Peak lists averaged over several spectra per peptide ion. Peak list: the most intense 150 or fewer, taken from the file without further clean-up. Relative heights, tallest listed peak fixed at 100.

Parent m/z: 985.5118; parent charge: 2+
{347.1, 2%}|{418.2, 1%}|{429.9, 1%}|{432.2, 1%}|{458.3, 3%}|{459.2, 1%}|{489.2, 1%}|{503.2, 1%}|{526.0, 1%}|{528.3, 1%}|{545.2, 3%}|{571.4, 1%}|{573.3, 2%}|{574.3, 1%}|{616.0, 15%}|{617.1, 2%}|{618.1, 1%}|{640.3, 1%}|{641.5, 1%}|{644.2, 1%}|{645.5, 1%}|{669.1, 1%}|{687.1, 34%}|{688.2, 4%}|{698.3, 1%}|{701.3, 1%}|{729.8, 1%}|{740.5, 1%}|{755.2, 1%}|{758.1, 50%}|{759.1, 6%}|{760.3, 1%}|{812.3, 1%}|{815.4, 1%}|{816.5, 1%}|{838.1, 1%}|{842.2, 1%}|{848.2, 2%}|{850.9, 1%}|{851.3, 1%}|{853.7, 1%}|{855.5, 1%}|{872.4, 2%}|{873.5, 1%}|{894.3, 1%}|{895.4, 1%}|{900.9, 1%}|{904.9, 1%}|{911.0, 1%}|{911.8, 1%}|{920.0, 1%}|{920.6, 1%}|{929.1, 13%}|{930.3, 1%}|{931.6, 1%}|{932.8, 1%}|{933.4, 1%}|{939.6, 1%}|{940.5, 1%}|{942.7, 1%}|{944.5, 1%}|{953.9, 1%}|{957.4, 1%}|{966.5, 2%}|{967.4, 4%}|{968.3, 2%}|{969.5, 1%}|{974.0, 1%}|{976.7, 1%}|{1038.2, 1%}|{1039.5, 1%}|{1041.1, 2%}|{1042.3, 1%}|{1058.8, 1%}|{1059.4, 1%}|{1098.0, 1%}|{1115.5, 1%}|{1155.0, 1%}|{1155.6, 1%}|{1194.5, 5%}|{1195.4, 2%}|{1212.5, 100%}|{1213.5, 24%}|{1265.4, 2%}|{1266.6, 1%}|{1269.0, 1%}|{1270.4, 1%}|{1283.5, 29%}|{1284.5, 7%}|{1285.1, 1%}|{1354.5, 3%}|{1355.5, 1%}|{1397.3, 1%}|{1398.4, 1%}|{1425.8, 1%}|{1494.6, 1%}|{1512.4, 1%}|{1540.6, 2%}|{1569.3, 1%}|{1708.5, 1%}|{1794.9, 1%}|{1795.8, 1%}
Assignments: 616.0 is y5, 617.1 is y5 iso1, 687.1 is y6, 688.2 is y6 iso1, 758.1 is b6, 759.1 is b6 iso1, 929.1 is b8, 1194.5 is y12-H2O, 1195.4 is y12-H2O iso1, 1212.5 is y12, 1213.5 is y12 iso1, 1283.5 is b12, 1284.5 is b12 iso1, 1354.5 is b13, 1355.5 is b13 iso1
Top hit: YYCKAENGLGSPAIKSIR
Estimated probability: 85%
Competing matches: n/a
PTMs: none
Theoretical neutral mass: 1969.0091 Da
Intensity explained: 79%
Backbone bonds with an ion: 4 of 17
Protein: MAM domain-containing glycosylphosphatidylinositol anchor protein 2 (Mdga2, P60756)
Protein positions: 108-125
Species: Rattus norvegicus

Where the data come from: Sample: Rattus norvegicus. The fragments were produced by CID. Fragment tolerance: 0.5 m/z.